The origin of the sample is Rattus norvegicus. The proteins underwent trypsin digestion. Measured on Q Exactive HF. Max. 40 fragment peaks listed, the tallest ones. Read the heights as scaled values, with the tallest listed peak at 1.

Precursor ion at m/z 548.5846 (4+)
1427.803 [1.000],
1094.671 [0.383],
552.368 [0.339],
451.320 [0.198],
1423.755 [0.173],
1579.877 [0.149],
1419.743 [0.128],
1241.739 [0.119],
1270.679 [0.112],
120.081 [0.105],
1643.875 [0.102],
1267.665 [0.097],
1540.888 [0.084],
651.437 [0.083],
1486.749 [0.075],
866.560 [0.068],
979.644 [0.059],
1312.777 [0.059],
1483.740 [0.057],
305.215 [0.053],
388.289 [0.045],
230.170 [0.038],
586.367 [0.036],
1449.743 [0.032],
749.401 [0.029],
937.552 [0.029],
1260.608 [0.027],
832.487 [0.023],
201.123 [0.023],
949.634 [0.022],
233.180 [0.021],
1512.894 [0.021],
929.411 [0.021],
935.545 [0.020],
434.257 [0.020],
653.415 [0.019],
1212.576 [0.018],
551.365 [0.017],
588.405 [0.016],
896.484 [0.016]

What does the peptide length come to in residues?
Length: 11 residues.

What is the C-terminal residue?
K = lysine.

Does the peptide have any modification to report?
Yes, it carries a TMTpro tag on the N-terminus, a TMTpro tag on K2 and a TMTpro tag on K11.

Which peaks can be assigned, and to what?
120.081 Imm-F | 201.123 int VT | 305.215 cleaved tag | 434.257 b1 | 451.320 y1 | 552.368 y2 | 651.437 y3 | 866.560 b2 | 979.644 b3 | 1094.671 b4 | 1241.739 b5 | 1312.777 b6 | 1427.803 b7 | 1512.894 a8 | 1540.888 b8

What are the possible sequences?
[TMTpro]-EK[TMTpro]IDFADIVTK[TMTpro], near certain

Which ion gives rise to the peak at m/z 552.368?
That peak, m/z 552.368, is y2: the last 2 residues (TK), charge 1+.

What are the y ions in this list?
y1, y2 and y3.

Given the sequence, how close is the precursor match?
The mass error is +0.5 ppm, as the calculated m/z is 548.5843.

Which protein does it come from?
Unconventional myosin-Ie (Myo1e, Q63356), residues 762 to 772.